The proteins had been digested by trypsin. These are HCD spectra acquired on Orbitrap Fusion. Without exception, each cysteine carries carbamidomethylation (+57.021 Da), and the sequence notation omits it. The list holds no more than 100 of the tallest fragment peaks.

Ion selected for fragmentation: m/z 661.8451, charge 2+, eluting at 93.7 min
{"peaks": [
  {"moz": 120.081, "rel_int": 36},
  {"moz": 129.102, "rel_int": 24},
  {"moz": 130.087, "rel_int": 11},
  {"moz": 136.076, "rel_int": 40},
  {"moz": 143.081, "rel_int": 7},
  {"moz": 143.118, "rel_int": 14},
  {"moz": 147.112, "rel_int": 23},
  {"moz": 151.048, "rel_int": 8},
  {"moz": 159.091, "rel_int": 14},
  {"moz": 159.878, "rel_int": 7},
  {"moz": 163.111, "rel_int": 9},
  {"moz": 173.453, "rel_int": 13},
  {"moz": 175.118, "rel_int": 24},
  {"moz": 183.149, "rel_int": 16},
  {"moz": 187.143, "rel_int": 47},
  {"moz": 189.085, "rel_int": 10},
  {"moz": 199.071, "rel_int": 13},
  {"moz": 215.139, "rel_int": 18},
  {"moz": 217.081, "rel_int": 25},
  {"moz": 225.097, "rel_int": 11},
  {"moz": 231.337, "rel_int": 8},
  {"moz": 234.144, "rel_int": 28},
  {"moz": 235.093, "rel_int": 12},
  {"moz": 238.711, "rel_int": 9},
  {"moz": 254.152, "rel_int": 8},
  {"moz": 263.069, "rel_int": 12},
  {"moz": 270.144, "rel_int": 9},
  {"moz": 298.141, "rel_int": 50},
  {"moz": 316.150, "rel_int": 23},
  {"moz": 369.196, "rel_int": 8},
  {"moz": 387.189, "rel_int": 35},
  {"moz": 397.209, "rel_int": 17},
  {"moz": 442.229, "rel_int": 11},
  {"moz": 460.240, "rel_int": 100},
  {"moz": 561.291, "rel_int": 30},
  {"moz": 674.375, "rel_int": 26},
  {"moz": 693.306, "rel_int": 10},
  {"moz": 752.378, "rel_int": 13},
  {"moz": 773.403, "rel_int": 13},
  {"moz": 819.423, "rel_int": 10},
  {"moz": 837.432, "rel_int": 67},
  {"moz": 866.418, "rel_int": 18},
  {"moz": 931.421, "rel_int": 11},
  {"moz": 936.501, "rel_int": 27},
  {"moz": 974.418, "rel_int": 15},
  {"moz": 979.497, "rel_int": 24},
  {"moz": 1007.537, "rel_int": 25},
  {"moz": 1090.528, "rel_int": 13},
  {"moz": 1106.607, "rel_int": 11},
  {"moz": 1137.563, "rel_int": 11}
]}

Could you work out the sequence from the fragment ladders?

The 2+ precursor ion, m/z 661.8451, has neutral mass 1321.676 Da.

y ions, from the C-terminus, starting at water plus a proton (19.018):
y1 147.112: +128.094 = K
y2 234.144: +87.032 = S
y4 460.240: +226.096 = a gap that could be E + P
y5 561.291: +101.051 = T
y6 674.375: +113.084 = L/I
y7 837.432: +163.057 = Y
y8 936.501: +99.069 = V
y9 1007.537: +71.036 = A
y10 1106.607: +99.070 = V
The whole peptide (MH+) lies 216.08 above the last y ion, matching a gap that could be D + T, or E + S

Reading the b ions from the N-terminus, with a proton (1.007) as the start:
b2 217.081: +216.074 = a gap that could be D + T, or E + S
b3 316.150: +99.069 = V
b4 387.189: +71.039 = A

These singly charged ions give only part of the sequence: [gap 216.074]VAVYLT[gap 226.096]SK. Mass does not tell L from I, so L stands for either.

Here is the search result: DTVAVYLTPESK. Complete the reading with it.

DT accounts for the 216.074 gap (calc. 216.075).
PE accounts for the 226.096 gap (calc. 226.095).
Whole peptide: calculated 1321.677 Da, measured 1321.676.

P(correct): 99%
Fragment annotation:
m/z 129.102: y1-H2O+
m/z 130.087: y1-NH3+
m/z 136.076: imm. Y
m/z 147.112: y1+
m/z 187.143: LT-CO internal
m/z 189.085: a2+
m/z 199.071: b2-H2O+
m/z 215.139: LT internal
m/z 217.081: b2+
m/z 234.144: y2+
m/z 298.141: b3-H2O+
m/z 316.150: b3+
m/z 387.189: b4+
m/z 442.229: y4-H2O+
m/z 460.240: y4+
m/z 561.291: y5+
m/z 674.375: y6+
m/z 819.423: y7-H2O+
m/z 837.432: y7+
m/z 936.501: y8+
m/z 1007.537: y9+
m/z 1106.607: y10+